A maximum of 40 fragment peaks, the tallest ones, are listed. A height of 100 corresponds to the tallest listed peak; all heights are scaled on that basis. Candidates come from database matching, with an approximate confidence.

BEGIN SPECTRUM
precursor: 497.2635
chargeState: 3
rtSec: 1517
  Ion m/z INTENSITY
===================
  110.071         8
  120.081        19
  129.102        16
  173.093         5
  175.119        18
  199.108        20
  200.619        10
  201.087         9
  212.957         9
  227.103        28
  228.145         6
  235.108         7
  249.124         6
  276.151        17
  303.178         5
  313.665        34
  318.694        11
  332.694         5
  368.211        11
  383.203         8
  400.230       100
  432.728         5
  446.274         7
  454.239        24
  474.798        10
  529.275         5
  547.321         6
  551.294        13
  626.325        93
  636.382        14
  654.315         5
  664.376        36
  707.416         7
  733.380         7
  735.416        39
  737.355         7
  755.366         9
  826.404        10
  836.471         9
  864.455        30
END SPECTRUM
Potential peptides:
1. ARPEPLAEPEPGAR (very high)
Modified residues: none; Precursor error: +0.1 ppm; Protein match: RalA-binding protein 1 (RALBP1, F1MPV3); Protein's organism: Bos taurus; Stretches of unproven order: A1-R2, P3-E4, G12-A13
Fragment annotation:
175.119	y1
303.178	y3
400.230	y4
200.619	y4^2
529.275	y5
626.325	y6
313.665	y6^2
755.366	y7
826.404	y8
228.145	b2
454.239	b4
551.294	b5
276.151	b5^2
664.376	b6
332.694	b6^2
735.416	b7
368.211	b7^2
864.455	b8
432.728	b8^2
383.203	y4-NH3
737.355	y7-H2O
636.382	a6
707.416	a7
173.093	int AE-CO
199.108	int PE-CO
201.087	int AE
227.103	int PE

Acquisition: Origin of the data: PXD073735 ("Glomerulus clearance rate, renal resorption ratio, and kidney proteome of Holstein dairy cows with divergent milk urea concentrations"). Source species: Bos taurus. The sample: strain: German Holstein; material: kidney cortex and medulla; medium: total mixed ration, 15% crude protein. The enzyme used for digestion was trypsin. Measurements were performed with Q Exactive HF as the instrument.